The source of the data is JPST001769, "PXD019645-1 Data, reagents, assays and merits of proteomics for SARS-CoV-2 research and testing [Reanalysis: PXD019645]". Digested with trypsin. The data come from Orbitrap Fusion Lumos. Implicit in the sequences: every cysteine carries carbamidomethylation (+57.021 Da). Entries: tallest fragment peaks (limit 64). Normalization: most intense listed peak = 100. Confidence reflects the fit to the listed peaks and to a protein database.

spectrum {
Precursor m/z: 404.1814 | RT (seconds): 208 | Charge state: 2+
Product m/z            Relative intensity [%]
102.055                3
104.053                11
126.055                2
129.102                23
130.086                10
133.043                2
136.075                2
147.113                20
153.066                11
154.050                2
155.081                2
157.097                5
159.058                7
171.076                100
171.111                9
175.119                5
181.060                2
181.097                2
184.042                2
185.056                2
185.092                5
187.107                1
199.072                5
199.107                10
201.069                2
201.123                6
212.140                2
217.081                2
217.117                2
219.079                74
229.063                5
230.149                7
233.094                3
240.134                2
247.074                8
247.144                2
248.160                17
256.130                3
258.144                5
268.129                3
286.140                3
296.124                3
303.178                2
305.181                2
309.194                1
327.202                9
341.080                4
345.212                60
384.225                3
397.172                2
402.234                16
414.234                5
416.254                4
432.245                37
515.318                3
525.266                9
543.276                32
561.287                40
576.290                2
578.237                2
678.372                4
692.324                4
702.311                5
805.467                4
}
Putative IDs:
  DMESPTK 0.99
Precursor mass error: +0.3 ppm
Bond coverage: 6 of 6
Neutral mass: 806.348 Da
Fragment assignments:
102.055 imm. E
104.053 imm. M
129.102 y1-H2O
130.086 y1-NH3
147.113 y1
157.097 int. SP-CO
171.111 int. PT-CO
181.097 int. PT-H2O
185.092 int. SP
199.072 int. ES-H2O
199.107 int. PT
217.081 int. ES
219.079 a2
229.063 b2-H2O
230.149 y2-H2O
247.074 b2
248.160 y2
268.129 int. SPT-H2O
286.140 int. SPT
327.202 y3-H2O
345.212 y3
414.234 y4-H2O
432.245 y4
543.276 y5-H2O
561.287 y5
692.324 y6